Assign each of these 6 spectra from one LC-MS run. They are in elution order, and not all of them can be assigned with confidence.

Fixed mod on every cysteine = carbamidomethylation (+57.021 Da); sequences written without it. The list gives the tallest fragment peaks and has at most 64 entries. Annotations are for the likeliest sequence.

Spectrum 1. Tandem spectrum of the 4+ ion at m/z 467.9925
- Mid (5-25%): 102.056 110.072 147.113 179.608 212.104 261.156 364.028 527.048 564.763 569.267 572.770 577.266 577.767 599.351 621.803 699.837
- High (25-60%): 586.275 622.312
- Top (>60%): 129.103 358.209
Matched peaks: y1+ 147.113 | y2+ 261.156 | y3+ 358.209 | y3++ 179.608 | y6+ 599.351 | b5+ 569.267 | b10++ 586.275 | b13++ 699.837 | y1-H2O+ 129.103 | b10-H2O++ 577.266 | int PN 212.104 | immonium E 102.056 | b10-H2O++ 13C 577.767
Top hit: RPAEDTDRETVAGIPNK
Match probability: 0.90
Precursor error: +1.1 ppm
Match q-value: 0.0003

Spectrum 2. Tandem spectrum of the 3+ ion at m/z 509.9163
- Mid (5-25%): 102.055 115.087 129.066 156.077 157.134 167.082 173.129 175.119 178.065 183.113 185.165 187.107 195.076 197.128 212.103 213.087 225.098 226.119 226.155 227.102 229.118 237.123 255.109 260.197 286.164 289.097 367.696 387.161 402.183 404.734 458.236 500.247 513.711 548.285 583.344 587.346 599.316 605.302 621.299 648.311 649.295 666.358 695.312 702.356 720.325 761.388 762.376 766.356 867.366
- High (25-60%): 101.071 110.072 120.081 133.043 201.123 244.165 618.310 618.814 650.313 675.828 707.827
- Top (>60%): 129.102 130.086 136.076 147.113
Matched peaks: y1+ 147.113 | y2+ 260.197 | y4+ 548.285 | y6+ 766.356 | y10++ 650.313 | y11++ 707.827 | b2+ 229.118 | b4+ 500.247 | b5+ 599.316 | b6+ 762.376 | y1-H2O+ 129.102 | y1-NH3+ 130.086 | y6-CH4SO+ 702.356 | y10-CH4SO++ 618.310 | y11-CH4SO++ 675.828 | a2+ 201.123 | int DDR 387.161 | int CQI 402.183 | immonium Q 101.071 | immonium C(cam) 133.043 | immonium Y 136.076 | y10-CH4SO++ 13C 618.814
Top hit: LDDRVYAM(ox)CQIK
Match probability: 0.99
Precursor error: +3.2 ppm
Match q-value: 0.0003

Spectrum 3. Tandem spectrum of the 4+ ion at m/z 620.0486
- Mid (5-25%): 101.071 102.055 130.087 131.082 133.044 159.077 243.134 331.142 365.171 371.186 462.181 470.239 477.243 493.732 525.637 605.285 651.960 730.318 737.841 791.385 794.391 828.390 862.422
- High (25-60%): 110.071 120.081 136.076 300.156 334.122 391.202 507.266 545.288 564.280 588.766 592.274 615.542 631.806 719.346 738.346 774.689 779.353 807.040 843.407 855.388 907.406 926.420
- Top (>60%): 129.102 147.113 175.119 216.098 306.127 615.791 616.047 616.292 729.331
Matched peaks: y1+ 175.119 | y5+ 507.266 | y7+ 719.346 | y11++ 631.806 | y13++ 737.841 | y16++ 926.420 | b4+ 470.239 | b6++ 371.186 | y13-NH3++ 729.331 | b8-NH3++ 493.732 | precursor-H2O++++ 615.542 | precursor-NH3++++ 615.791 | immonium H 110.071 | immonium F 120.081 | immonium Y 136.076 | precursor-NH3++++ 13C 616.047 | precursor-NH3++++ 13C2 616.292 | y13++ 13C 738.346
Top hit: RPTDRDYVPDSYRHPDAFGGR
Match probability: 0.90
Precursor error: +0.8 ppm
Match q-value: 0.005

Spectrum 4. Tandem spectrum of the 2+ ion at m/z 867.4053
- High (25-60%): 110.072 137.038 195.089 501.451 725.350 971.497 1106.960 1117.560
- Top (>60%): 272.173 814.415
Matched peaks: y2+ 272.173 | y8+ 814.415 | y11+ 1117.560
Top hit: NGNPSM(ox)FGVGNTAAQPR
Match probability: 0.60

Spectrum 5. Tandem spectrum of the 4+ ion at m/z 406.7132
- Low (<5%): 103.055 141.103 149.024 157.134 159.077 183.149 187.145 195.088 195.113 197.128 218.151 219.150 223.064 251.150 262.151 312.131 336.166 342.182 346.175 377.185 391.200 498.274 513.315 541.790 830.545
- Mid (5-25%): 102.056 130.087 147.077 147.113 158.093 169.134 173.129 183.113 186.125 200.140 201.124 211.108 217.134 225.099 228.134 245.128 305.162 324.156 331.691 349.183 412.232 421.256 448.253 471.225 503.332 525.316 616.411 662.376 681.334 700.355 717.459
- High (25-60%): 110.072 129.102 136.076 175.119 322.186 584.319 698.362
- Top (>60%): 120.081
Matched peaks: y1+ 147.113 | y2+ 218.151 | y4+ 412.232 | y5+ 525.316 | y6+ 662.376 | y6++ 331.691 | y9++ 498.274 | y10++ 541.790 | b2+ 245.128 | b3+ 342.182 | b4+ 471.225 | y1-H2O+ 129.102 | y1-NH3+ 130.087 | y2-H2O+ 200.140 | y2-NH3+ 201.124 | a2+ 217.134 | int PPE 324.156 | int LHIG 421.256 | immonium E 102.056 | immonium H 110.072 | immonium F 120.081 | immonium Y 136.076
Top hit: FPPEASGYLHIGHAK
Match probability: 0.99
Precursor error: +1.9 ppm
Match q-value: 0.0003

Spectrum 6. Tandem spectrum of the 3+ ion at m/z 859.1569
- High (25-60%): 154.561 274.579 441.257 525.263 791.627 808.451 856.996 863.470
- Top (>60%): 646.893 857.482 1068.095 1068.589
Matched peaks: y11++ 646.893 | y15++ 856.996 | y19++ 1068.095 | b4+ 441.257 | b8+ 863.470 | y19++ 13C 1068.589
Top hit: VGQRPPVEPPPEPTLLALQRPQR
Match probability: 0.60

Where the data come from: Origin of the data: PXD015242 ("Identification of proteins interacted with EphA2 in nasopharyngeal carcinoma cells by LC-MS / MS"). Origin (species): Homo sapiens. Digestion protease: trypsin. Setup: Q Exactive, HCD.